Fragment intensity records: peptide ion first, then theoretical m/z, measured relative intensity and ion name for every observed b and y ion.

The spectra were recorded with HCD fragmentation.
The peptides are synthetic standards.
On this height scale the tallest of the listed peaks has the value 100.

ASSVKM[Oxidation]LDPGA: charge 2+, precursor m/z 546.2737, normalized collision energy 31
[
> m/z: 147.0764 intensity: 2 ann: y2
> m/z: 159.0764 intensity: 6 ann: b2
> m/z: 244.1292 intensity: 100 ann: y3
> m/z: 345.1768 intensity: 4 ann: b4
> m/z: 359.1561 intensity: 8 ann: y4
> m/z: 424.7128 intensity: 4 ann: b8 2+
> m/z: 473.2718 intensity: 3 ann: b5
> m/z: 501.7499 intensity: 2 ann: b10 2+
> m/z: 620.3073 intensity: 4 ann: b6
> m/z: 733.3913 intensity: 5 ann: b7
> m/z: 747.3705 intensity: 6 ann: y7
> m/z: 846.4390 intensity: 1 ann: y8
> m/z: 848.4182 intensity: 46 ann: b8
> m/z: 933.4710 intensity: 3 ann: y9
]

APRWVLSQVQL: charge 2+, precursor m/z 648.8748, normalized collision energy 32
[
> m/z: 132.1019 intensity: 6 ann: y1
> m/z: 260.1605 intensity: 23 ann: y2
> m/z: 325.1983 intensity: 4 ann: b3
> m/z: 359.2289 intensity: 6 ann: y3
> m/z: 362.2187 intensity: 7 ann: b6 2+
> m/z: 405.7347 intensity: 6 ann: b7 2+
> m/z: 469.7640 intensity: 17 ann: b8 2+
> m/z: 487.2875 intensity: 1 ann: y4
> m/z: 511.2776 intensity: 4 ann: b4
> m/z: 519.2982 intensity: 7 ann: b9 2+
> m/z: 574.3195 intensity: 1 ann: y5
> m/z: 583.3275 intensity: 2 ann: b10 2+
> m/z: 610.3460 intensity: 21 ann: b5
> m/z: 723.4301 intensity: 43 ann: b6
> m/z: 810.4621 intensity: 21 ann: b7
> m/z: 938.5207 intensity: 100 ann: b8
> m/z: 1037.5891 intensity: 59 ann: b9
> m/z: 1165.6477 intensity: 5 ann: b10
]

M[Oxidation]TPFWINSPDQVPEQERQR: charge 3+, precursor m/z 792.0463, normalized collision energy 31
[
> m/z: 175.1190 intensity: 5 ann: y1
> m/z: 249.0903 intensity: 13 ann: b2
> m/z: 358.6935 intensity: 1 ann: y5 2+
> m/z: 459.2786 intensity: 3 ann: y3
> m/z: 471.7412 intensity: 5 ann: y7 2+
> m/z: 493.2115 intensity: 2 ann: b4
> m/z: 585.3047 intensity: 23 ann: y9 2+
> m/z: 679.2908 intensity: 1 ann: b5
> m/z: 691.3445 intensity: 15 ann: y11 2+
> m/z: 716.3798 intensity: 2 ann: y5
> m/z: 734.8606 intensity: 13 ann: y12 2+
> m/z: 791.8820 intensity: 82 ann: y13 2+
> m/z: 792.3749 intensity: 100 ann: b6
> m/z: 848.4241 intensity: 45 ann: y14 2+
> m/z: 941.4637 intensity: 46 ann: y15 2+
> m/z: 942.4752 intensity: 19 ann: y7
> m/z: 1014.9979 intensity: 19 ann: y16 2+
> m/z: 1041.5436 intensity: 1 ann: y8
> m/z: 1063.5243 intensity: 57 ann: y17 2+
> m/z: 1114.0482 intensity: 2 ann: y18 2+
> m/z: 1169.6022 intensity: 5 ann: y9
]

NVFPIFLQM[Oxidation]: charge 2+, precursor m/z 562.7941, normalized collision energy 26
[
> m/z: 166.0532 intensity: 97 ann: y1
> m/z: 214.1186 intensity: 86 ann: b2
> m/z: 294.1118 intensity: 45 ann: y2
> m/z: 361.1870 intensity: 67 ann: b3
> m/z: 407.1959 intensity: 35 ann: y3
> m/z: 458.2398 intensity: 8 ann: b4
> m/z: 554.2643 intensity: 22 ann: y4
> m/z: 571.3239 intensity: 6 ann: b5
> m/z: 718.3923 intensity: 23 ann: b6
> m/z: 764.4011 intensity: 100 ann: y6
> m/z: 831.4763 intensity: 11 ann: b7
> m/z: 911.4695 intensity: 75 ann: y7
> m/z: 959.5349 intensity: 14 ann: b8
]

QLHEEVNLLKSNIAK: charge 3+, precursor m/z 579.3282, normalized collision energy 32
[
> m/z: 147.1128 intensity: 71 ann: y1
> m/z: 218.1499 intensity: 45 ann: y2
> m/z: 242.1499 intensity: 10 ann: b2
> m/z: 330.7056 intensity: 13 ann: y6 2+
> m/z: 331.2340 intensity: 3 ann: y3
> m/z: 379.2088 intensity: 11 ann: b3
> m/z: 387.2476 intensity: 15 ann: y7 2+
> m/z: 425.7063 intensity: 11 ann: b7 2+
> m/z: 443.7896 intensity: 8 ann: y8 2+
> m/z: 445.2769 intensity: 11 ann: y4
> m/z: 482.2484 intensity: 3 ann: b8 2+
> m/z: 500.8111 intensity: 11 ann: y9 2+
> m/z: 508.2514 intensity: 6 ann: b4
> m/z: 532.3090 intensity: 76 ann: y5
> m/z: 550.3453 intensity: 15 ann: y10 2+
> m/z: 614.8666 intensity: 15 ann: y11 2+
> m/z: 646.3539 intensity: 2 ann: b11 2+
> m/z: 660.4039 intensity: 100 ann: y6
> m/z: 679.3879 intensity: 35 ann: y12 2+
> m/z: 703.3754 intensity: 8 ann: b12 2+
> m/z: 736.3624 intensity: 19 ann: b6
> m/z: 747.9174 intensity: 95 ann: y13 2+
> m/z: 773.4880 intensity: 58 ann: y7
> m/z: 795.4359 intensity: 2 ann: b14 2+
> m/z: 850.4053 intensity: 29 ann: b7
> m/z: 886.5720 intensity: 16 ann: y8
> m/z: 963.4894 intensity: 16 ann: b8
> m/z: 1000.6149 intensity: 11 ann: y9
> m/z: 1076.5735 intensity: 11 ann: b9
> m/z: 1099.6833 intensity: 5 ann: y10
> m/z: 1357.7686 intensity: 3 ann: y12
]

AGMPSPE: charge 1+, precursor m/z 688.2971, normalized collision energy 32
[
> m/z: 245.1132 intensity: 100 ann: y2
> m/z: 260.1064 intensity: 4 ann: b3
> m/z: 332.1452 intensity: 9 ann: y3
> m/z: 357.1591 intensity: 2 ann: b4
> m/z: 429.1980 intensity: 28 ann: y4
> m/z: 444.1911 intensity: 3 ann: b5
> m/z: 560.2385 intensity: 1 ann: y5
]

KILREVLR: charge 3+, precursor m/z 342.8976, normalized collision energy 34
[
> m/z: 175.1190 intensity: 21 ann: y1
> m/z: 288.2030 intensity: 4 ann: y2
> m/z: 336.7112 intensity: 4 ann: y5 2+
> m/z: 387.2714 intensity: 4 ann: y3
> m/z: 393.2532 intensity: 42 ann: y6 2+
> m/z: 449.7953 intensity: 100 ann: y7 2+
> m/z: 516.3140 intensity: 7 ann: y4
]

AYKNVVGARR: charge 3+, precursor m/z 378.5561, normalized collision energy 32
[
> m/z: 175.1190 intensity: 34 ann: y1
> m/z: 230.1430 intensity: 2 ann: y4 2+
> m/z: 235.1077 intensity: 2 ann: b2
> m/z: 279.6772 intensity: 8 ann: y5 2+
> m/z: 329.2114 intensity: 12 ann: y6 2+
> m/z: 386.2328 intensity: 78 ann: y7 2+
> m/z: 450.2803 intensity: 100 ann: y8 2+
> m/z: 459.2786 intensity: 17 ann: y4
> m/z: 477.2456 intensity: 1 ann: b4
> m/z: 531.8120 intensity: 26 ann: y9 2+
> m/z: 558.3470 intensity: 18 ann: y5
> m/z: 576.3140 intensity: 1 ann: b5
> m/z: 657.4155 intensity: 6 ann: y6
> m/z: 771.4584 intensity: 8 ann: y7
]

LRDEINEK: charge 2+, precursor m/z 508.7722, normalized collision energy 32
[
> m/z: 147.1128 intensity: 76 ann: y1
> m/z: 270.1924 intensity: 10 ann: b2
> m/z: 276.1554 intensity: 19 ann: y2
> m/z: 385.2194 intensity: 17 ann: b3
> m/z: 390.1983 intensity: 16 ann: y3
> m/z: 452.2302 intensity: 8 ann: y7 2+
> m/z: 503.2824 intensity: 14 ann: y4
> m/z: 514.2620 intensity: 70 ann: b4
> m/z: 627.3461 intensity: 54 ann: b5
> m/z: 632.3250 intensity: 12 ann: y5
> m/z: 741.3890 intensity: 91 ann: b6
> m/z: 747.3519 intensity: 20 ann: y6
> m/z: 870.4316 intensity: 100 ann: b7
]

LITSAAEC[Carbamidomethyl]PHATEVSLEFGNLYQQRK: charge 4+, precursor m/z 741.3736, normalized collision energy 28
[
> m/z: 147.1128 intensity: 9 ann: y1
> m/z: 227.1754 intensity: 52 ann: b2
> m/z: 303.2139 intensity: 3 ann: y2
> m/z: 328.2231 intensity: 9 ann: b3
> m/z: 361.7008 intensity: 3 ann: y5 2+
> m/z: 431.2725 intensity: 6 ann: y3
> m/z: 475.2643 intensity: 3 ann: y7 2+
> m/z: 503.7751 intensity: 8 ann: y8 2+
> m/z: 559.3311 intensity: 11 ann: y4
> m/z: 577.3093 intensity: 21 ann: y9 2+
> m/z: 641.8306 intensity: 3 ann: y10 2+
> m/z: 674.0131 intensity: 7 ann: y17 3+
> m/z: 698.3726 intensity: 10 ann: y11 2+
> m/z: 706.3640 intensity: 11 ann: y18 3+
> m/z: 722.3944 intensity: 24 ann: y5
> m/z: 741.8886 intensity: 100 ann: y12 2+
> m/z: 759.7075 intensity: 14 ann: y19 3+
> m/z: 791.4229 intensity: 4 ann: y13 2+
> m/z: 802.7217 intensity: 8 ann: y20 3+
> m/z: 826.4008 intensity: 28 ann: y21 3+
> m/z: 850.0798 intensity: 24 ann: y22 3+
> m/z: 855.9441 intensity: 4 ann: y14 2+
> m/z: 879.0905 intensity: 24 ann: y23 3+
> m/z: 906.4680 intensity: 13 ann: y15 2+
> m/z: 912.7731 intensity: 70 ann: y24 3+
> m/z: 939.4606 intensity: 4 ann: b25 3+
> m/z: 941.9865 intensity: 10 ann: y16 2+
> m/z: 949.5214 intensity: 7 ann: y7
> m/z: 1006.5428 intensity: 24 ann: y8
> m/z: 1010.5160 intensity: 12 ann: y17 2+
> m/z: 1059.0424 intensity: 46 ann: y18 2+
> m/z: 1139.0576 intensity: 10 ann: y19 2+
> m/z: 1153.6113 intensity: 19 ann: y9
> m/z: 1203.5790 intensity: 8 ann: y20 2+
> m/z: 1239.0975 intensity: 8 ann: y21 2+
> m/z: 1274.6161 intensity: 4 ann: y22 2+
> m/z: 1282.6538 intensity: 10 ann: y10
]

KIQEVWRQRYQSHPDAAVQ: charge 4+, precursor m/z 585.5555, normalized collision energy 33
[
> m/z: 147.0764 intensity: 100 ann: y1
> m/z: 242.1863 intensity: 2 ann: b2
> m/z: 246.1448 intensity: 16 ann: y2
> m/z: 580.6411 intensity: 10 ann: b13 3+
> m/z: 612.9921 intensity: 1 ann: b14 3+
> m/z: 651.3344 intensity: 85 ann: b15 3+
> m/z: 675.0134 intensity: 48 ann: b16 3+
> m/z: 698.6924 intensity: 33 ann: b17 3+
> m/z: 870.4581 intensity: 23 ann: b13 2+
> m/z: 976.4979 intensity: 3 ann: b15 2+
> m/z: 1012.0165 intensity: 2 ann: b16 2+
> m/z: 1047.5350 intensity: 7 ann: b17 2+
]

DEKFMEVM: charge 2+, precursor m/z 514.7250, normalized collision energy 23
[
> m/z: 150.0583 intensity: 100 ann: y1
> m/z: 245.0768 intensity: 8 ann: b2
> m/z: 249.1267 intensity: 31 ann: y2
> m/z: 373.1718 intensity: 4 ann: b3
> m/z: 378.1693 intensity: 3 ann: y3
> m/z: 390.6653 intensity: 10 ann: b6 2+
> m/z: 440.1995 intensity: 11 ann: b7 2+
> m/z: 520.2402 intensity: 5 ann: b4
> m/z: 651.2807 intensity: 14 ann: b5
> m/z: 780.3232 intensity: 84 ann: b6
> m/z: 784.3732 intensity: 14 ann: y6
> m/z: 879.3917 intensity: 98 ann: b7
]